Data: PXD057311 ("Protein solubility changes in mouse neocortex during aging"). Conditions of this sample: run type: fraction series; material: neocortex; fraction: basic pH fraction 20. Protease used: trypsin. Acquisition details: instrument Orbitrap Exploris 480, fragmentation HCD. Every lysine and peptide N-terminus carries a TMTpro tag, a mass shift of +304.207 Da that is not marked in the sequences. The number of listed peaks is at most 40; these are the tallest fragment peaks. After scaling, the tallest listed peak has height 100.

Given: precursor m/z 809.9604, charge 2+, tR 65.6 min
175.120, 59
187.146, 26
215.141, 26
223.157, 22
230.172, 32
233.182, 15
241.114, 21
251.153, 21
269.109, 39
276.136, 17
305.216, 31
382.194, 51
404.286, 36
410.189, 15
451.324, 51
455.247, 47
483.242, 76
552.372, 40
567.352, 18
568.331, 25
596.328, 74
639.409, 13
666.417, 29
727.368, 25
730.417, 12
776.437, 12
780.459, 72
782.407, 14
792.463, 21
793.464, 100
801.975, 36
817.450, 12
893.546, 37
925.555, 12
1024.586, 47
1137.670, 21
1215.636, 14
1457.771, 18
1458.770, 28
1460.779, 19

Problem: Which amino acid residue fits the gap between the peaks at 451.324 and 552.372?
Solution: The gap amounts to 101.048; the matching residue is threonine (T) at residue mass 101.048.

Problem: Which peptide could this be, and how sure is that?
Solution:
1) VYYSYSTK, probability 99%

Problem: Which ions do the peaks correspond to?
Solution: 451.324 (y1), 552.372 (y2), 404.286 (b1), 305.216 (whole tag), 567.352 (b2), 1215.636 (y7), 639.409 (y3), 730.417 (b3), 817.450 (b4)

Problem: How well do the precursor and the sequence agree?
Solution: Referenced to the computed m/z of 809.9523, the error is +10.1 ppm.

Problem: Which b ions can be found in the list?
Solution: b1, b2, b3 and b4.

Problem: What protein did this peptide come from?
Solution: Noelin-3 (Olfm3, P63056), residues 416 to 423.

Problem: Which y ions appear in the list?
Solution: y1, y2, y3 and y7.